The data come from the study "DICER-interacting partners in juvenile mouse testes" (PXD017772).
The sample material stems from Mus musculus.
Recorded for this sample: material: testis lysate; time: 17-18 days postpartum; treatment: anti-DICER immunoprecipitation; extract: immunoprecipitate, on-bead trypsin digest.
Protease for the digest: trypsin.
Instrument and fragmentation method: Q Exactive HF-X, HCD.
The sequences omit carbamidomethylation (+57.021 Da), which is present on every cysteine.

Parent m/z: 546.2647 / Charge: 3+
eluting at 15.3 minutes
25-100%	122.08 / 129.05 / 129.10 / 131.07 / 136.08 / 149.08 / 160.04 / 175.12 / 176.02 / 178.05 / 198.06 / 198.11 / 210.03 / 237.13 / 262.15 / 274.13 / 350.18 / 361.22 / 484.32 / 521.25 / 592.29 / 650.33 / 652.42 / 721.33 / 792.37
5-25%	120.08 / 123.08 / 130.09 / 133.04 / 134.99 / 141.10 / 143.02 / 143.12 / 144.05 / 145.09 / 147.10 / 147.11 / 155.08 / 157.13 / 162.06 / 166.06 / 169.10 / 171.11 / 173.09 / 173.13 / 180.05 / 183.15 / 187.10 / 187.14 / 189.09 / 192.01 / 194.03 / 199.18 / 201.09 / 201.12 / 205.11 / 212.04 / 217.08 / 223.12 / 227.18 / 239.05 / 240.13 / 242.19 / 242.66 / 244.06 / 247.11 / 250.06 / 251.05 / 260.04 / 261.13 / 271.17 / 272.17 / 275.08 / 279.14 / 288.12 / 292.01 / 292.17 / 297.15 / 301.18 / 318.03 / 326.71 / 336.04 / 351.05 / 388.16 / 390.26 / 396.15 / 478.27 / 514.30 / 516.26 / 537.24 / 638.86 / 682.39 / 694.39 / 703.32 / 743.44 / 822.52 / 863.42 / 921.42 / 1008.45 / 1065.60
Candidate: LKNCLSEAEACVSR
How sure: 0.99
Chemical formula: C65H113N21O24S2
Precursor error: +0.9 ppm
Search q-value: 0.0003
Taxon: Mus musculus
Neutral mass: 1635.772 Da
Residues the ladder does not order: L1-K2, N3-C4
Fragment ions: 592.29 = y_5, 521.25 = y_4, 721.33 = y_6, 175.12 = y_1, 361.22 = y_3, 262.15 = y_2, 350.18 = b_6-NH3++, 792.37 = y_7, 261.13 = y_4++, 133.04 = imm C(cam), 242.19 = b_2, 921.42 = y_8, 703.32 = y_6-H2O, 516.26 = b_4, 1008.45 = y_9